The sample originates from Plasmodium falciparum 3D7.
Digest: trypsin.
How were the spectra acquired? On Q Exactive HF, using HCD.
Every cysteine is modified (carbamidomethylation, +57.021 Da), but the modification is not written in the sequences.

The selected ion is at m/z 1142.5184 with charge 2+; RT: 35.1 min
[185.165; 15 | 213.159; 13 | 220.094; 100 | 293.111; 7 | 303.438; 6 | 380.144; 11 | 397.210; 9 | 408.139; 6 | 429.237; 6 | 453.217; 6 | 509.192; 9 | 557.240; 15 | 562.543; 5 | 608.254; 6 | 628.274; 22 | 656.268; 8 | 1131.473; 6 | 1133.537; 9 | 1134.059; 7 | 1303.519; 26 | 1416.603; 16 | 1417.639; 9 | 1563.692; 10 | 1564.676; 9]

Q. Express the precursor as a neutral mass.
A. 2283.022 Da, which is the difference m/z − 1.00728 multiplied by 2.

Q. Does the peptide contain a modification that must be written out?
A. None.

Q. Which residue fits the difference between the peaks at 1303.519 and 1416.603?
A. It works out to 113.084, which fits leucine or isoleucine (L/I) (residue mass 113.084).

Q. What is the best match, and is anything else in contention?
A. LVTDYEFLGDETCIACSYK
Probability correct: 0.99

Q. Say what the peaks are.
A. a2 (185.165) | b2 (213.159) | internal YE (293.111) | internal TDY (380.144) | y3 (397.210) | internal DYE (408.139) | b4 (429.237) | y4 (557.240) | y5 (628.274) | y9 (1131.473) | y11 (1303.519) | y12 (1416.603) | y13 (1563.692)

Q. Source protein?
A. Pyruvate kinase (PF3D7_0626800, C6KTA4), residues 128 to 146.

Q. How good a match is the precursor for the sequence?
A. Error in ppm: +6.4 (calculated m/z 1142.5110).

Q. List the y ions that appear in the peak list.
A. y3, y4, y5, y9, y11, y12 and y13.

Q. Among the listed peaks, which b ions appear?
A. b2 and b4.